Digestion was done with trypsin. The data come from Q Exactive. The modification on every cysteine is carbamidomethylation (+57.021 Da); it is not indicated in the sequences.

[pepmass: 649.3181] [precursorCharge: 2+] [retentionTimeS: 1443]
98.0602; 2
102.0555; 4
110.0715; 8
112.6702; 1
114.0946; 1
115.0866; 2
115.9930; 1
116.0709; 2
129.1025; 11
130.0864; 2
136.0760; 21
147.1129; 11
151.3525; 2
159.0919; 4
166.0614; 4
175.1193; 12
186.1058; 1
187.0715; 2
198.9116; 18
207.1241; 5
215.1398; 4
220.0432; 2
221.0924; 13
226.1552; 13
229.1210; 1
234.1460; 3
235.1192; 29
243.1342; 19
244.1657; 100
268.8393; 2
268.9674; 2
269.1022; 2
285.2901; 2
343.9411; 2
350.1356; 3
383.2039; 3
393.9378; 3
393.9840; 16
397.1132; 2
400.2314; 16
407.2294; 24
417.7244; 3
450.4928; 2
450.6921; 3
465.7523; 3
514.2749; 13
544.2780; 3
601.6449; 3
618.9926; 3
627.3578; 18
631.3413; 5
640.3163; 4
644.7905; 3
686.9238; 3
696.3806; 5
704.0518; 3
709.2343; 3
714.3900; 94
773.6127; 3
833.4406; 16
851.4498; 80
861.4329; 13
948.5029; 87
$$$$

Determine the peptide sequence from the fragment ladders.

The precursor, m/z 649.3181 with charge state 2+, has neutral mass 1296.622 Da.

y series from the C-terminal end, starting value H2O + H+ (19.018):
y1 175.1193: +156.1015 = R
y3 400.2314: +225.1121 = tentatively P + Q, order unknown
y4 514.2749: +114.0435 = N
y5 627.3578: +113.0829 = L/I
y6 714.3900: +87.0322 = S
y7 851.4498: +137.0598 = H
y8 948.5029: +97.0531 = P
The gap from the last y ion to the whole peptide (MH+) is 349.13, which corresponds to tentatively W + Y, order unknown

Stepping through the b ions from the N-terminus, beginning from a proton (1.007):
b2 221.0924: +220.0851 = tentatively G + Y, order unknown
b3 350.1356: +129.0432 = E

These steps get as far as [220.0851]EPHSLN[225.1121]R, leaving the gaps open. Any L could be I.

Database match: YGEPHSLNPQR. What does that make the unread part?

YG accounts for the 220.0851 gap (calc. 220.085).
PQ accounts for the 225.1121 gap (calc. 225.111).
The peptide's calculated mass is 1296.621 Da.

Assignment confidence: 0.99
Fragment annotation:
175.1193	y1+ +R
400.2314	y3+ +PQ
514.2749	y4+ +N
627.3578	y5+ +L
714.3900	y6+ +S
851.4498	y7+ +H
948.5029	y8+ +P
221.0924	b2+ +YG
350.1356	b3+ +E
383.2039	y3-NH3+
696.3806	y6-H2O+
833.4406	y7-H2O+
465.7523	y8-H2O++
640.3163	parent-H2O++
187.0715	internal GE
207.1241	internal PH-CO
235.1192	internal PH
102.0555	immonium E
110.0715	immonium H
136.0760	immonium Y